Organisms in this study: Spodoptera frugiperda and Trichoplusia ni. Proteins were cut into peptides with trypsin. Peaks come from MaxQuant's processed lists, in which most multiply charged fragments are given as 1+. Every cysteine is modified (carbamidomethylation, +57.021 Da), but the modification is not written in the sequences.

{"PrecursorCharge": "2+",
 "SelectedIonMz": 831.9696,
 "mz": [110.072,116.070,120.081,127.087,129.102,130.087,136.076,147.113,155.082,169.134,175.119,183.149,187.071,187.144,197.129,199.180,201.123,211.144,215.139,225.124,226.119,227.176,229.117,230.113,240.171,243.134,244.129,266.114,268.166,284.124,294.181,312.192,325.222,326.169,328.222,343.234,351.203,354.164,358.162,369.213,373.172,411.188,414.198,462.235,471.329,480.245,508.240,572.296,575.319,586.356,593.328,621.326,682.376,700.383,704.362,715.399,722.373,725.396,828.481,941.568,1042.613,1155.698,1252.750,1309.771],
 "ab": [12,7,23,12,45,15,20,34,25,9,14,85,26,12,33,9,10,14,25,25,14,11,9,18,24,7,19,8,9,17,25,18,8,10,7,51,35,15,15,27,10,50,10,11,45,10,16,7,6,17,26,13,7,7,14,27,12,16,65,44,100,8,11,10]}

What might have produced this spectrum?
[-17.0265]-QLEGPITIIEDKPVK
Certainty: confident, 99%

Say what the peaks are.
127.087 = internal GP-CO; 129.102 = y1-H2O; 130.087 = y1-NH3; 147.113 = y1; 155.082 = internal GP; 183.149 = internal PI-CO; 187.071 = internal EG; 187.144 = internal IT-CO; 197.129 = a2; 199.180 = internal II-CO; 211.144 = internal PI; 215.139 = internal IT; 225.124 = b2; 227.176 = internal II; 243.134 = internal LE; 244.129 = internal DK; 266.114 = internal EGP-H2O; 268.166 = internal GPI; 284.124 = internal EGP; 294.181 = internal PIT-H2O; 312.192 = internal PIT; 325.222 = y3-H2O; 326.169 = a3; 328.222 = internal ITI; 343.234 = y3; 354.164 = b3; 358.162 = internal IED; 369.213 = internal GPIT; 373.172 = internal EDK; 411.188 = b4; 471.329 = y4; 480.245 = a5; 508.240 = b5; 586.356 = y5; 593.328 = a6; 621.326 = b6; 700.383 = b13-H2O 2+; 704.362 = b7-H2O; 715.399 = y6; 722.373 = b7; 828.481 = y7; 941.568 = y8; 1042.613 = y9; 1155.698 = y10; 1252.750 = y11; 1309.771 = y12

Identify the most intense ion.
What appears at m/z 1042.613 is y9, namely the last 9 residues (TIIEDKPVK), charge 1+.

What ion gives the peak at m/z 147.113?
The annotation at m/z 147.113 is y1, which stands for the last residue (K), charge 1+.